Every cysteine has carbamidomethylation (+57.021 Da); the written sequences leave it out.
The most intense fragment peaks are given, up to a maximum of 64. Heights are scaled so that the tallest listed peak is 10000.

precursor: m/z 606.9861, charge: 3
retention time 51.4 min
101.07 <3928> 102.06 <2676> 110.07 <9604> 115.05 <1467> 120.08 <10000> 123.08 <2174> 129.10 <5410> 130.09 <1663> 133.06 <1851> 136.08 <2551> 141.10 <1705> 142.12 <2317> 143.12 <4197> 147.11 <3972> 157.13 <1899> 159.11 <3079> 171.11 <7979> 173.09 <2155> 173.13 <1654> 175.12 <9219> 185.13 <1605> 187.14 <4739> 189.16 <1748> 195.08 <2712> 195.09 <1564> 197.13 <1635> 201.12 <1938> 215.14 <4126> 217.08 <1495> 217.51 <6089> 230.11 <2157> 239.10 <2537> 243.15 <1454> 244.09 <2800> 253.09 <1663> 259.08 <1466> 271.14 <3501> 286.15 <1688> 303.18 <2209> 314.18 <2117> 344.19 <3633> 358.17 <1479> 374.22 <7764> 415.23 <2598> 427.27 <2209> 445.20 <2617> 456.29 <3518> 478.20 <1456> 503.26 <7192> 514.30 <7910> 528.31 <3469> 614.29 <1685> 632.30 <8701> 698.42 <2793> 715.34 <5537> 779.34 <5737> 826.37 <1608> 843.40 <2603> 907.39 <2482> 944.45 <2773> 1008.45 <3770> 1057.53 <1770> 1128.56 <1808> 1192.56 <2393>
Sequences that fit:
#1 IGLTK[GG]ALTQM[Oxidation]EEAQR 99%
Molecular formula: C75H131N23O27S | Theoretical neutral mass: 1817.9305 Da | Backbone bonds with an ion: 11 of 14 | Species: Homo sapiens | Observed mass: 1817.936 Da | Order taken from the database: I1-G2, L3-K5
Marked peaks:
Imm-Q	101.07
Imm-E	102.06
a2+	143.12
b2+	171.11
y1+	175.12
y2-NH3+	286.15
y2+	303.18
y3+	374.22
TK[GG]A internal	415.23
K[GG]AL internal	427.27
y7-H2O++	445.20
y4+	503.26
LTK[GG]A internal	528.31
y5-H2O+	614.29
y5+	632.30
b6+	698.42
y6-CH4SO+	715.34
y6+	779.34
y7-CH4SO+	843.40
y7+	907.39
y8-CH4SO+	944.45
y8+	1008.45
y9-CH4SO+	1057.53
y10-CH4SO+	1128.56
y10+	1192.56

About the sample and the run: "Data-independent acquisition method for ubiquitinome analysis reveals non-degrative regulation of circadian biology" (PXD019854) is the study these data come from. Sample species: Homo sapiens. Conditions of this sample: strain: U2OS; material: cells; treatment: MG132 (proteasome inhibitor); dose: 10 µM; time: 4 h; medium: DMEM with 10% fetal bovine serum; extract: diGly (K-ε-GG) antibody enrichment; fraction: pool P1. Digest: trypsin. Measured on Q Exactive (HCD).